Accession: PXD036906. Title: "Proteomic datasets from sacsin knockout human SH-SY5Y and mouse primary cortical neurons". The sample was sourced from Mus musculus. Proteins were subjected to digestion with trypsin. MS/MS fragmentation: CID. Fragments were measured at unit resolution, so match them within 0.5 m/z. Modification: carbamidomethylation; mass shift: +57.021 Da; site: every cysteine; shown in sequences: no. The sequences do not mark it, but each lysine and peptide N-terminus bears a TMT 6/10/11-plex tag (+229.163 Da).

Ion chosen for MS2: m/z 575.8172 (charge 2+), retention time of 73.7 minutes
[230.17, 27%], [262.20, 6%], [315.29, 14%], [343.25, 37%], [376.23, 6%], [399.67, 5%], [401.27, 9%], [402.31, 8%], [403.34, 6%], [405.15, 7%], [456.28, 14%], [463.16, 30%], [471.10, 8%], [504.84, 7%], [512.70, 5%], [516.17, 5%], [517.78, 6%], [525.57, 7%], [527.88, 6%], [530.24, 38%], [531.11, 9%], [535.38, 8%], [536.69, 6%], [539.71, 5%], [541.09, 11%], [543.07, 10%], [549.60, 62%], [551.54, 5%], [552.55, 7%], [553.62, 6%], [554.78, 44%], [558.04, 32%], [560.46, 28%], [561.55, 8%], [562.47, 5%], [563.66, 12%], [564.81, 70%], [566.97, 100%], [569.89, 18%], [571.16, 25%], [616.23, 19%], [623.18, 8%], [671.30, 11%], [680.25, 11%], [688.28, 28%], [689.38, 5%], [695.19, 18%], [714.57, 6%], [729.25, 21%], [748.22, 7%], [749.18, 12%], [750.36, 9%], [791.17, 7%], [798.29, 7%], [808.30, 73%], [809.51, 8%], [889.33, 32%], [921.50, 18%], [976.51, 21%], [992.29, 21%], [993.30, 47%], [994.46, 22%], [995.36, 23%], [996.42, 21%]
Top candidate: ILCLCSR
Estimated confidence: high
Molecular formula: C45[13C]4H88N13[15N]O13S2 | Theoretical neutral mass: 1149.6201 Da | Precursor error: -0.2 ppm | Intensity explained: 31% | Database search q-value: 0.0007 | Observed mass: 1149.620 Da
Ion assignments: y2+ (262.20); a1+ (315.29); b1+ (343.25); b2+ (456.28); p-H2O++ (566.97); b3+ (616.23); y5+ (695.19); b4+ (729.25); y6-NH3+ (791.17); y6+ (808.30); b5+ (889.33); b6+ (976.51)